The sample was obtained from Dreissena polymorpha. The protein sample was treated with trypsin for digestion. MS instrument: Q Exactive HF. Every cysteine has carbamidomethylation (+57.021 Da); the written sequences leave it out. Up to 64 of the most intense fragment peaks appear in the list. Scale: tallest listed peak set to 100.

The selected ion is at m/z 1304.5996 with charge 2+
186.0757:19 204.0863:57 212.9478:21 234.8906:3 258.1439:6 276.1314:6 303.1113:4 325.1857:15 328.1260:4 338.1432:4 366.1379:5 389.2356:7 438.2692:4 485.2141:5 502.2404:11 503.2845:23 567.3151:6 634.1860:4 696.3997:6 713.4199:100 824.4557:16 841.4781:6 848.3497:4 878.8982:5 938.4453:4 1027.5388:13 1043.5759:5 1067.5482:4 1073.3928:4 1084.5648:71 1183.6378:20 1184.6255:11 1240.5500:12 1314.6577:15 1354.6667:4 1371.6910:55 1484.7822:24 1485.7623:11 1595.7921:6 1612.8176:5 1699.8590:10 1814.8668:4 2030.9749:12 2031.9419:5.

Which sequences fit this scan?
#1 FQNGMGCNSQLGMVGGEQPLNLEK | firm

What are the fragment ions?
258.1439  y2-H2O
276.1314  b2
303.1113  internal NGM
325.1857  internal PLN
389.2356  y3
438.2692  internal PLNL
503.2845  y4
567.3151  internal PLNLE
696.3997  y6-NH3
713.4199  y6
824.4557  y7-NH3
841.4781  y7
1027.5388  y9
1067.5482  y10-NH3
1084.5648  y10
1183.6378  y11
1314.6577  y12
1354.6667  y13-NH3
1371.6910  y13
1484.7822  y14
1595.7921  y15-NH3
1612.8176  y15
1699.8590  y16
2030.9749  y19

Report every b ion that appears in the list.
b2.

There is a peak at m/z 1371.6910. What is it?
Ion y13 is the peak at m/z 1371.6910: the last 13 residues (GMVGGEQPLNLEK), charge 1+.

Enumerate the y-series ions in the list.
y3, y4, y6, y7, y9, y10, y11, y12, y13, y14, y15, y16 and y19.